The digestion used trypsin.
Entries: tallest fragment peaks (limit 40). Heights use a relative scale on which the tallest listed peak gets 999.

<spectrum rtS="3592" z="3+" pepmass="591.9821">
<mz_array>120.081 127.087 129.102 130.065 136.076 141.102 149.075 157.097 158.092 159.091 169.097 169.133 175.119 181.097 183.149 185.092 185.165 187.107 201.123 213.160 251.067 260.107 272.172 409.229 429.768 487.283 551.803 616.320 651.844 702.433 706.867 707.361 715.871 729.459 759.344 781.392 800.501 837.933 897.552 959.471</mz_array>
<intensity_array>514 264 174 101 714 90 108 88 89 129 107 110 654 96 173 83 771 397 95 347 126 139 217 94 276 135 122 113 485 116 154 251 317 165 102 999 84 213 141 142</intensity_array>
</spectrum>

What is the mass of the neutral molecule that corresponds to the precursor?
Take the m/z, subtract 1.00728, multiply what remains by 3, and you get 1772.924 Da.

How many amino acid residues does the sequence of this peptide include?
Number of residues: 15.

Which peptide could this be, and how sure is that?
  VLMQAEEDRGPFIIR, probability 99%

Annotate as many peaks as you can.
| m/z | ion |
|---|---|
| 120.081 | immonium F |
| 158.092 | y1-NH3 |
| 175.119 | y1 |
| 185.165 | a2 |
| 213.160 | b2 |
| 260.107 | internal MQ |
| 429.768 | y7²⁺ |
| 487.283 | y8²⁺ |
| 551.803 | y9²⁺ |
| 616.320 | y10²⁺ |
| 651.844 | y11²⁺ |
| 702.433 | y6 |
| 706.867 | y12-H2O²⁺ |
| 707.361 | y12-NH3²⁺ |
| 715.871 | y12²⁺ |
| 781.392 | y13²⁺ |
| 837.933 | y14²⁺ |

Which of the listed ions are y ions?
y1, y6, y7, y8, y9, y10, y11, y12, y13 and y14.

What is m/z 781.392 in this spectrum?
The signal at m/z 781.392 is annotated y13²⁺: the last 13 residues (MQAEEDRGPFIIR), charge 2+.

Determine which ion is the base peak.
It is y13²⁺ at m/z 781.392: the last 13 residues (MQAEEDRGPFIIR), charge 2+.